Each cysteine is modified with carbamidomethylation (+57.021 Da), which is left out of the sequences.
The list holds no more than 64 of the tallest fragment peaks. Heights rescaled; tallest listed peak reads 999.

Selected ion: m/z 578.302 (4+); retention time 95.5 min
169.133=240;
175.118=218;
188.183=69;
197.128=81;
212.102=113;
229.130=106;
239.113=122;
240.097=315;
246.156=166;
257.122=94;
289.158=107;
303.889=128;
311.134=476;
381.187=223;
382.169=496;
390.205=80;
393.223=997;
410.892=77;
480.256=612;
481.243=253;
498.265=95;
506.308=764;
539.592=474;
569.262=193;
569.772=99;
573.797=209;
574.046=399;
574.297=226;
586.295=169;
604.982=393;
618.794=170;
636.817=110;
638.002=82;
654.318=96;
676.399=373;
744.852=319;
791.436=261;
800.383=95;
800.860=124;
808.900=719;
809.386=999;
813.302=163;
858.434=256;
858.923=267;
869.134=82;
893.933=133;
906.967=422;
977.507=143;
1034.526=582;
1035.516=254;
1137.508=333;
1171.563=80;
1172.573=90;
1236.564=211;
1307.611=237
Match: QQAAVPVKSETHGGEDVAIFAR
Est. probability: 99%
Other candidates: none found
Elemental formula: C100H160N30O33; Calculated mass: 2309.1764 Da; Intensity explained: 77%; Bonds covered: 15 of 21; Precursor neutral mass: 2309.179 Da
Interpreted peaks: 175.118 is y1, 246.156 is y2, 393.223 is y3, 506.308 is y4, 791.436 is y7, 977.507 is y9, 1034.526 is y10, 1171.563 is y11, 586.295 is y11^2+, 636.817 is y12^2+, 744.852 is y14^2+, 808.900 is y15^2+, 858.434 is y16^2+, 906.967 is y17^2+, 604.982 is y17^3+, 638.002 is y18^3+, 257.122 is b2, 498.265 is b5, 800.383 is y15-17^2+, 239.113 is b2-18, 240.097 is b2-17, 311.134 is b3-17, 381.187 is b4-18, 382.169 is b4-17, 480.256 is b5-18, 481.243 is b5-17, 809.386 is b16-17^2+, 858.923 is b17-17^2+, 893.933 is b18-18^2+, 229.130 is a2, 573.797 is p-18^4+, 574.046 is p-17^4+, 169.133 is internal VP-28, 197.128 is internal VP, 574.297 is p-17^4+ isotope, 1172.573 is y11 isotope

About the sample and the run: Sample details: strain: C57BL/6J; material: feces; treatment: 20% casein protein diet. Proteins were cut into peptides with trypsin. MS/MS on Q Exactive HF, fragmentation by HCD.